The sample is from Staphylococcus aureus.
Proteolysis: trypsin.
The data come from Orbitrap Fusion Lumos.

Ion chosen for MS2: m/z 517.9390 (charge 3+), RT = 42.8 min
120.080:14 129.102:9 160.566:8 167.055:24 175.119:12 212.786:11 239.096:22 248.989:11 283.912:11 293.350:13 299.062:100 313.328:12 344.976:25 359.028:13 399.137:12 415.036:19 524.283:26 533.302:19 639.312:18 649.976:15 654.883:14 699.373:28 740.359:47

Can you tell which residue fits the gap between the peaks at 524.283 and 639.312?
Observed 115.029, residue mass 115.027, matched to aspartate (D).

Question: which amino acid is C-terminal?
R, that is, arginine.

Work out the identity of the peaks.
mz,ion
175.119,y1
524.283,y4
639.312,y5
740.359,y6
533.302,y9^2
699.373,b6
120.080,b2-18^2

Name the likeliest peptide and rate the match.
KQDDVLLTDTTFR [99%]

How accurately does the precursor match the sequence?
theoretical_mz=517.9386; error=+0.7 ppm.

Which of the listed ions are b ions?
b6.